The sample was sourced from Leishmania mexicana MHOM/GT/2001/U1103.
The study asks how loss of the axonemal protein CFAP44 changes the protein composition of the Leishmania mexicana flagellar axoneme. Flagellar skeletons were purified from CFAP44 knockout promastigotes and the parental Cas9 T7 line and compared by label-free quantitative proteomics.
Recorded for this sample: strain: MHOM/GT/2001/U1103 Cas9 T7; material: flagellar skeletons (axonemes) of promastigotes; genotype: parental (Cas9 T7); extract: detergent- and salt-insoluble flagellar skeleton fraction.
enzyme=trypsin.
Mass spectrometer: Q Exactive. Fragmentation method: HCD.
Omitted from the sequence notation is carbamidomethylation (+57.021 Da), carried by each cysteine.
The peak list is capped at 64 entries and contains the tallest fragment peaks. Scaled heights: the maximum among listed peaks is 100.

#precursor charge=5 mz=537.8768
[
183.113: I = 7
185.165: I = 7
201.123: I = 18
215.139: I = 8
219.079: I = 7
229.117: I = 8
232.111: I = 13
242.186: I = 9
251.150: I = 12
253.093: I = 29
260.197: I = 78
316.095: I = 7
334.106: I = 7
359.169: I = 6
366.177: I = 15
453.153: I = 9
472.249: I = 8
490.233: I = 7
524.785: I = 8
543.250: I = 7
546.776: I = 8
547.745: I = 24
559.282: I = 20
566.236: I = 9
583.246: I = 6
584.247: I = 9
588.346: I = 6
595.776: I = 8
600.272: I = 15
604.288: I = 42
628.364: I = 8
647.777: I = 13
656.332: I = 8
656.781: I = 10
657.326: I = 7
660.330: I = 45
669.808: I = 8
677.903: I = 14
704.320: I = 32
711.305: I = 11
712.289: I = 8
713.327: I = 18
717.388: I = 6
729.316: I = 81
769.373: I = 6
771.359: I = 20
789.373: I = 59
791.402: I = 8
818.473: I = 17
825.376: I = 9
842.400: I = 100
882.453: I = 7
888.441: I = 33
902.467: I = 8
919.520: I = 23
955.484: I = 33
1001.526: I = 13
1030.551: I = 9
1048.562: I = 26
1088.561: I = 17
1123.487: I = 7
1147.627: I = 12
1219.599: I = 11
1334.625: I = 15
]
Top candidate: IEREQADIHDMSLVETSLRSDIK, 99%
Mods: none
Calculated mass: 2684.3439 Da
Error: +1.4 ppm
Protein: Uncharacterized protein (LMXM_34_3720, E9B6Q0)
Species: Leishmania mexicana
Measured neutral mass: 2684.348 Da
Peaks accounted for: 260.197 (y2), 818.473 (y7), 919.520 (y8), 1048.562 (y9), 524.785 (y9^2), 1147.627 (y10), 656.332 (b5), 842.400 (b7), 955.484 (b8), 546.776 (b9^2), 604.288 (b10^2), 669.808 (b11^2), 713.327 (b12^2), 242.186 (y2-H2O), 1030.551 (y9-H2O), 825.376 (b7-NH3), 595.776 (b10-NH3^2), 704.320 (b12-H2O^2), 215.139 (a2), 183.113 (internal SL-H2O), 201.123 (internal SL), 219.079 (internal MS), 229.117 (internal DI), 251.150 (internal IH), 253.093 (internal HD), 316.095 (internal DMS-H2O), 334.106 (internal DMS), 359.169 (internal RSD), 366.177 (internal DIH), 472.249 (internal LRSD), 543.250 (internal EREQ)